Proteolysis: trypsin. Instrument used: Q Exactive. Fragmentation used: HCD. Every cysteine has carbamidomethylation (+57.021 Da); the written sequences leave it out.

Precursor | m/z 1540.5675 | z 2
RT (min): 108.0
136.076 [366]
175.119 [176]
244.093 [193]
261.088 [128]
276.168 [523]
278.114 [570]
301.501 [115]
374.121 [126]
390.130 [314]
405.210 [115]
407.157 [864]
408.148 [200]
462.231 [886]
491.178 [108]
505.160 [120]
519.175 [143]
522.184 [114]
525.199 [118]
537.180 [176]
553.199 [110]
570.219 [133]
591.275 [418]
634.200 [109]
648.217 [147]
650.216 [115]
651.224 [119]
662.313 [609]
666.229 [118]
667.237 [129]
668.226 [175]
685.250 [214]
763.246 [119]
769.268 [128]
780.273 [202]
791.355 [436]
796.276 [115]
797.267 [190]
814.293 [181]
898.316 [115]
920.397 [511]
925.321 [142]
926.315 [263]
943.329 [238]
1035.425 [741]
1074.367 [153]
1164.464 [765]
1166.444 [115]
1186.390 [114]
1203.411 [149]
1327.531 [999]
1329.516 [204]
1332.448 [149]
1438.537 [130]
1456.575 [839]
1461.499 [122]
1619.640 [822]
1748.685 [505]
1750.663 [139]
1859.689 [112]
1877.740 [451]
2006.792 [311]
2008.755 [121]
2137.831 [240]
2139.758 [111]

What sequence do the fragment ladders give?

Precursor m/z 1540.5675 at 2+ works out to 3079.120 Da neutral mass.

The y ions, taken from the C-terminus, build up from water plus a proton (19.018):
y1 175.119: +156.101 = R
y2 276.168: +101.049 = T
y3 405.210: +129.042 = E
y4 462.231: +57.021 = G
y5 591.275: +129.044 = E
y6 662.313: +71.038 = A
y7 791.355: +129.042 = E
y8 920.397: +129.042 = E
y9 1035.425: +115.028 = D
y10 1164.464: +129.039 = E
y11 1327.531: +163.067 = Y
y12 1456.575: +129.044 = E
y13 1619.640: +163.065 = Y
y14 1748.685: +129.045 = E
y15 1877.740: +129.055 = E
Delta mass, final y ion to intact peptide (MH+): 1202.39 = an unread stretch

b series, reading in from the N-terminus, initial value a proton (1.007):
b2 278.114: +277.107 = maybe N + Y; order not shown
b3 407.157: +129.043 = E
b4 570.219: +163.062 = Y
b5 685.250: +115.031 = D
b6 814.293: +129.043 = E
b7 943.329: +129.036 = E
b8 1074.367: +131.038 = M
b9 1203.411: +129.044 = E
b10 1332.448: +129.037 = E
b11 1461.499: +129.051 = E

Result: [gap 277.107]EYDEEMEEEYEYEDEEAEGETR, incomplete where a mass is shown.

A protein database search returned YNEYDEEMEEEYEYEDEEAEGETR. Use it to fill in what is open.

- YN: calculated 277.106, observed 277.107
Total: 3079.120 Da calculated, 3079.120 Da from the precursor.

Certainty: 0.99
Peak annotations: imm(Y) 136.076 | y1 175.119 | int(NE) 244.093 | b2-NH3 261.088 | y2 276.168 | b2 278.114 | int(DEE) 374.121 | b3-NH3 390.130 | y3 405.210 | b3 407.157 | y4 462.231 | int(DEEM) 505.160 | int(EEME) 519.175 | int(NEYD) 522.184 | b4-NH3 553.199 | b4 570.219 | y5 591.275 | y6 662.313 | b5-H2O 667.237 | b5-NH3 668.226 | b5 685.250 | y7 791.355 | b6-H2O 796.276 | b6-NH3 797.267 | b6 814.293 | y8 920.397 | b7-H2O 925.321 | b7-NH3 926.315 | b7 943.329 | y9 1035.425 | b8 1074.367 | y10 1164.464 | b9-NH3 1186.390 | b9 1203.411 | y11 1327.531 | b10 1332.448 | y12 1456.575 | b11 1461.499 | y13 1619.640 | y14 1748.685 | y15 1877.740